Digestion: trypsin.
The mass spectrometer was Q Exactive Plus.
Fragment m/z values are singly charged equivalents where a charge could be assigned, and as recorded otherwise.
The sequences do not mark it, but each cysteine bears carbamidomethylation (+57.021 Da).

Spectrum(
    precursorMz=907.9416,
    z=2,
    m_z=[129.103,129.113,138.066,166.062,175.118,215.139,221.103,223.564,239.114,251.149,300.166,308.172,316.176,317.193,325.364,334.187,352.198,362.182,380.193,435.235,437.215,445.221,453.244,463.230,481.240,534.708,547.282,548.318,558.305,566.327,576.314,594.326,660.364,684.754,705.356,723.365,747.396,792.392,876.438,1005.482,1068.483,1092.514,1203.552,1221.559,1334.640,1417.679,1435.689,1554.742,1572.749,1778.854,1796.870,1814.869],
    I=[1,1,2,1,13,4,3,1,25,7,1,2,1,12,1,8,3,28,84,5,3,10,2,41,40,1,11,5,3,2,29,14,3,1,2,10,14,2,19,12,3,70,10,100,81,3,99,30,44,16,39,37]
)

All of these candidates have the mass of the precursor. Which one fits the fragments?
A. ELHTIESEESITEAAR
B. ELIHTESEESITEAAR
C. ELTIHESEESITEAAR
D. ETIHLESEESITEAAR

Option A. Ion types: b and y; matched: 17 for A, 13 for B, 13 for C and 14 for D.

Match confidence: secure, 99%
Peaks accounted for: 175.118 = y1, 317.193 = y3, 547.282 = y5, 660.364 = y6, 747.396 = y7, 876.438 = y8, 1005.482 = y9, 1092.514 = y10, 1221.559 = y11, 1334.640 = y12, 1435.689 = y13, 1572.749 = y14, 380.193 = b3, 481.240 = b4, 594.326 = b5, 723.365 = b6, 1068.483 = b9, 300.166 = y3-NH3, 1203.552 = y11-H2O, 1417.679 = y13-H2O, 1554.742 = y14-H2O, 362.182 = b3-H2O, 463.230 = b4-H2O, 576.314 = b5-H2O, 705.356 = b6-H2O, 792.392 = b7-H2O, 215.139 = a2, 352.198 = a3, 453.244 = a4, 566.327 = a5, 1814.869 = precursor, 221.103 = int. HT-H2O, 239.114 = int. HT, 251.149 = int. LH, 129.113 = R immonium